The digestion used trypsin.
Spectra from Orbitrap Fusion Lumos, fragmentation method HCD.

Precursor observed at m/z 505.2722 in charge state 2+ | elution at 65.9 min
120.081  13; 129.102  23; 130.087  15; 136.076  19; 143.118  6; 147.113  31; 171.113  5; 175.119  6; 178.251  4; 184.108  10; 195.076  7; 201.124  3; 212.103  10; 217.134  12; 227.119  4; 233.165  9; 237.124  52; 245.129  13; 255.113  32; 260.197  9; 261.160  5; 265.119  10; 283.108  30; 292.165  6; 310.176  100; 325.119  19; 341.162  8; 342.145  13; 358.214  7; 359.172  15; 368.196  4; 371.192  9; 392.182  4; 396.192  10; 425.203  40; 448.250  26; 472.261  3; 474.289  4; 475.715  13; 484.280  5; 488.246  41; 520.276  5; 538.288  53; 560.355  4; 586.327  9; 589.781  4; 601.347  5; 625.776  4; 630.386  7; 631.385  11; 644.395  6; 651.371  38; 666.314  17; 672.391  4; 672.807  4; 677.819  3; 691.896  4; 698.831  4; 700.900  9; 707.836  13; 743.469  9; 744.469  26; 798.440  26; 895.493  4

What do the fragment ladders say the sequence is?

The precursor ion (m/z 505.2722, charge 2+) has a neutral mass of 1008.530 Da.

y ladder, read from the C-terminal end, beginning with water plus a proton (19.018):
y1 147.113: +128.095 = K
y2 310.176: +163.063 = Y
y3 425.203: +115.027 = D
y4 538.288: +113.085 = L/I
y5 651.371: +113.083 = L/I
y6 798.440: +147.069 = F
y7 895.493: +97.053 = P
Remainder from the last y ion to MH+: 114.04 = N

b series, read from the N-terminus, beginning at a proton (1.007):
b2 212.103: +211.096 = possibly N + P (order not shown)
b3 359.172: +147.069 = F
b4 472.261: +113.089 = L/I

The sequence assigned to this spectrum is NPFILDYK, and its computed mass is 1008.528 Da. The masses do not tell L from I, so that choice is not read from the ladders.

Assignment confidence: 99%
Annotated peaks: 120.081 = immonium F, 129.102 = y1-H2O, 130.087 = y1-NH3, 136.076 = immonium Y, 147.113 = y1, 184.108 = a2, 195.076 = b2-NH3, 212.103 = b2, 217.134 = int PF-CO, 233.165 = int FI-CO, 245.129 = int PF, 261.160 = int FI, 292.165 = y2-H2O, 310.176 = y2, 341.162 = b3-H2O, 342.145 = b3-NH3, 358.214 = int PFI, 359.172 = b3, 392.182 = int LDY, 425.203 = y3, 448.250 = y7²⁺, 472.261 = b4, 520.276 = y4-H2O, 538.288 = y4, 586.327 = int PFILD, 651.371 = y5, 798.440 = y6, 895.493 = y7